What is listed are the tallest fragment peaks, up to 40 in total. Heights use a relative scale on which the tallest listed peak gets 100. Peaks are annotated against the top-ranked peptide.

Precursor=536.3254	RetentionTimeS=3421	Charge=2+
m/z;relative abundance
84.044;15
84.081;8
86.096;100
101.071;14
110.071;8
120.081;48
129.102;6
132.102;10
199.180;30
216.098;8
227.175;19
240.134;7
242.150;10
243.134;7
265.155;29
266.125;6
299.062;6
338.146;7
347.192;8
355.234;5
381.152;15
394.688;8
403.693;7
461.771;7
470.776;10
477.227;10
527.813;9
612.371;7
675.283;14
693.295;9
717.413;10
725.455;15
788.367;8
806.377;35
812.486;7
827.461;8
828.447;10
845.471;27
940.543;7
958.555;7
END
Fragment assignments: 132.102 (y1 +L), 347.192 (y3 +SQ), 717.413 (y6 +KEL), 845.471 (y7 +Q), 958.555 (y8 +L), 227.175 (b2 +IL), 355.234 (b3 +Q), 612.371 (b5 +KE), 725.455 (b6 +L), 812.486 (b7 +S), 940.543 (b8 +Q), 470.776 (b8++), 242.150 (y2-H2O), 243.134 (y2-NH3), 827.461 (y7-H2O), 828.447 (y7-NH3), 461.771 (b8-H2O++), 199.180 (a2), 527.813 (precursor-NH3++), 216.098 (int SQ), 84.044 (imm(E-H2O)), 84.081 (imm(K-NH3)), 86.096 (imm(L/I)), 101.071 (imm(Q))
Leading candidate: ILQKELSQL (very strong, 99%)
PTMs: none
Theoretical neutral mass: 1070.6336 Da
Intensity explained: 62%
Bond coverage: 7 of 8
Organism: Homo sapiens
Observed mass: 1070.636 Da

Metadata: Biological source: Homo sapiens. Protease digestion: not performed. Instrument and fragmentation method: Orbitrap Fusion, HCD.